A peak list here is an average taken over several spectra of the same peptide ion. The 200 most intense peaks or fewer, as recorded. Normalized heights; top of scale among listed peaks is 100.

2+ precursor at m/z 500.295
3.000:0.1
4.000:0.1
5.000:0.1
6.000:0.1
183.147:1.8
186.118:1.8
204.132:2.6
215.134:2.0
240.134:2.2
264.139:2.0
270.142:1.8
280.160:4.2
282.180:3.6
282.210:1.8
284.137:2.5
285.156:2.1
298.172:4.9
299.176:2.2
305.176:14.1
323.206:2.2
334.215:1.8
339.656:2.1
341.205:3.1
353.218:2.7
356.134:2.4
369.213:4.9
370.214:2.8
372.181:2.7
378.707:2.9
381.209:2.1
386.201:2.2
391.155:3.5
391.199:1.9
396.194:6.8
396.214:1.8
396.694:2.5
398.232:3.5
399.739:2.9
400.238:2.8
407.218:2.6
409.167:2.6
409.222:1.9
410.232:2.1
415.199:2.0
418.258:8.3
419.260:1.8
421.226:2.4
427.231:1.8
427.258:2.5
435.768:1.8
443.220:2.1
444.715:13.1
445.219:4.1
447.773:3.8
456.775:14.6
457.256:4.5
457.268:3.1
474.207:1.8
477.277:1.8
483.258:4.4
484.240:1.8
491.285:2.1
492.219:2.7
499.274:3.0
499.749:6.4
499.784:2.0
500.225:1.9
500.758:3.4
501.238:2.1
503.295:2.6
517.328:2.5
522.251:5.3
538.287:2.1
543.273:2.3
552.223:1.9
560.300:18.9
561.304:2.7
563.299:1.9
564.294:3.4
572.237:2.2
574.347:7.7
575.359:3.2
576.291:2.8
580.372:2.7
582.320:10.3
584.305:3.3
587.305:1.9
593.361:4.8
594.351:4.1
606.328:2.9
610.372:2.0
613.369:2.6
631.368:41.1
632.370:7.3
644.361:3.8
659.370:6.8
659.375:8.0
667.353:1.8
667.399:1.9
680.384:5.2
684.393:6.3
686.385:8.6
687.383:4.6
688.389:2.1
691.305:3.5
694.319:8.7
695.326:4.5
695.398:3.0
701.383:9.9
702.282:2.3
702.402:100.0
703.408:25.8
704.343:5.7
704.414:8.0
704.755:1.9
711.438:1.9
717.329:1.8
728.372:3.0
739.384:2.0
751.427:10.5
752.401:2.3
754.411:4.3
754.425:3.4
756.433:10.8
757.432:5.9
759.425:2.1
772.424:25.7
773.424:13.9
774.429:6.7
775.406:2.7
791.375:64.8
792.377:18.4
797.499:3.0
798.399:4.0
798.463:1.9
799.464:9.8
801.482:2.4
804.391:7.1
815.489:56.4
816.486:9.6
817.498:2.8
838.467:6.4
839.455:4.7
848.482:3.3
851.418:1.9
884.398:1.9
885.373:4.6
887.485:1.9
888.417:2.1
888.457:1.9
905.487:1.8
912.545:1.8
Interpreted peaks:
ion	m/z
y2	204.132
y3	305.176
y4	418.258
y5	517.328
y6	574.347
y7	631.368
y8	702.402
y9	815.489
y10	912.545
y10^2	456.775
b3	298.172
b4	369.213
b6	483.258
b7	582.320
b8	695.398
y2-H2O	186.118
y7-H2O	613.369
y8-H2O	684.393
y9-NH3	798.463
y9-NH3^2	399.739
y10-H2O^2	447.773
b3-H2O	280.160
a8	667.399
precursor-H2O^2	491.285
LT internal	215.134
PLA internal	282.180
AGGV internal	285.156
PLAGG internal	396.214
b3 M+1	299.176
y9-NH3^2 M+1	400.238
y4 M+1	419.260
y6 M+1	575.359
y7 M+1	632.370
y8 M+1	703.408
y8 M+2	704.414
y9 M+1	816.486
y9 M+2	817.498
Sequence: SPLAGGVLTGK (99%)
Formula: C44H78N12O14
Theoretical neutral mass: 998.5760 Da
Explained intensity: 42%
Bonds covered: 9 of 10
Stretches of unproven order: G10-K11

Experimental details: Taxonomy: Zea mays. Note that fragmentation was by CID.